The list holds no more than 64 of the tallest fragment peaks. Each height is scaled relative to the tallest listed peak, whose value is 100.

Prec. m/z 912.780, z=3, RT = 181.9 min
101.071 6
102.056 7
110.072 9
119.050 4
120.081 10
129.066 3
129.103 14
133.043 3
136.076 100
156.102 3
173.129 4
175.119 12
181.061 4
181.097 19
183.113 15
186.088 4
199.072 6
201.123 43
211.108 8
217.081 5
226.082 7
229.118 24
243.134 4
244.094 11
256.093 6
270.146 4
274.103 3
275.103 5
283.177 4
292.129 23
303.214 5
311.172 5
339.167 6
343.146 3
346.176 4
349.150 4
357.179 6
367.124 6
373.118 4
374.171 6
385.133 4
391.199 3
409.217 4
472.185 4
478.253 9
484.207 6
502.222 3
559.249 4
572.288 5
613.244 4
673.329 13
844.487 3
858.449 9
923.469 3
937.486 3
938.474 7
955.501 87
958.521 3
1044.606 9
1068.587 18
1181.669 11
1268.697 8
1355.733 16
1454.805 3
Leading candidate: EVYQGSEVEC[Carbamidomethyl]TVSSLLPGKTYSFR
Conf.: confident
Bond coverage: 12 of 23; From protein: Fibronectin type-III domain-containing protein 3A (FNDC3A, Q9Y2H6); Protein's organism: Homo sapiens; Order not fixed by the main ion series: E1-V2, Y3-T11, G18-K19, S22-F23
Fragment matches: 101.071 is Imm-Q; 102.056 is a1; 120.081 is Imm-F; 133.043 is Imm-C(cam); 136.076 is Imm-Y; 175.119 is y1; 186.088 is internal QG; 199.072 is internal SE-H2O; 201.123 is a2; 211.108 is b2-H2O; 217.081 is internal SE; 229.118 is b2; 256.093 is internal GSE-H2O; 274.103 is internal GSE; 283.177 is internal PGK; 292.129 is internal YQ; 349.150 is internal YQG; 374.171 is b3-H2O; 391.199 is internal VYQ; 409.217 is y3; 478.253 is y8²⁺; 559.249 is b5-H2O; 572.288 is y4; 673.329 is y5; 858.449 is y7; 937.486 is y8-H2O; 938.474 is y8-NH3; 955.501 is y8; 1068.587 is y9; 1181.669 is y10; 1268.697 is y11; 1355.733 is y12; 1454.805 is y13

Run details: The material is from Homo sapiens. Experimental condition: material: fibroblast cells; treatment: interleukin 1-beta; extract: nuclear protein fraction; method: data-dependent LC-MS/MS, Q Exactive, label-free. Peptides were produced with trypsin as the protease. Fragment ions were generated by HCD.